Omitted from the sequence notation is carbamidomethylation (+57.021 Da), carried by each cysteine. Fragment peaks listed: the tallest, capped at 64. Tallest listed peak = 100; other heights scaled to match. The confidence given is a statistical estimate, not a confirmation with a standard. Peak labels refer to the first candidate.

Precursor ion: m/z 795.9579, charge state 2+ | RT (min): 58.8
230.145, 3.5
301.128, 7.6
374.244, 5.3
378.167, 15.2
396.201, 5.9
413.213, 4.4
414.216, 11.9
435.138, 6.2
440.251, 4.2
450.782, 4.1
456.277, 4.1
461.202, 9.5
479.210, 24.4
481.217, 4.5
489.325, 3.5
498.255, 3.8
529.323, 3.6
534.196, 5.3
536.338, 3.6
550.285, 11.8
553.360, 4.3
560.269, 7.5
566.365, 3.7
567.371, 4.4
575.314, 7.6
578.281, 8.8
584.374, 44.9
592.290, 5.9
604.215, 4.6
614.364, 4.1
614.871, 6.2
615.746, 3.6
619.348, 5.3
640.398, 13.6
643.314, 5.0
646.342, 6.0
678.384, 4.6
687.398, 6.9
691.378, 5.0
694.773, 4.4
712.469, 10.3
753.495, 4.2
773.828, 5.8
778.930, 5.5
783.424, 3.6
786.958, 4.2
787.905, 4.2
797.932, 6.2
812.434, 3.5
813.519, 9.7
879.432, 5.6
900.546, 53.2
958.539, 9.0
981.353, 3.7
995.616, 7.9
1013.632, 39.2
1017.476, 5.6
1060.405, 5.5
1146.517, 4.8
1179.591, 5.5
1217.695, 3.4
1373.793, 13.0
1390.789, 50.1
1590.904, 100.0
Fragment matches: 374.244 = y3; 378.167 = internal VYD; 450.782 = y8^2; 461.202 = b4-18; 479.210 = b4; 550.285 = a5; 560.269 = b5-18; 578.281 = b5; 584.374 = y5; 614.364 = y11^2; 687.398 = y12-17^2; 691.378 = b6; 712.469 = y6; 786.958 = prec-18^2; 813.519 = y7; 879.432 = b8; 900.546 = y8; 995.616 = y9-18; 1013.632 = y9; 1217.695 = b11; 1390.789 = y12; 1590.904 = prec
Plausible peptides:
1) TVYDVLSTKPILNK	near certain
Explained intensity: 65%
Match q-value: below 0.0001
Observed mass: 1589.901 Da
Residues the ladder does not order: T1-V2, P10-I11, L12-K14

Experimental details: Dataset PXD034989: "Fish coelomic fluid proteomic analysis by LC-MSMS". Proteolytic enzyme: trypsin. Instrument | timsTOF Pro.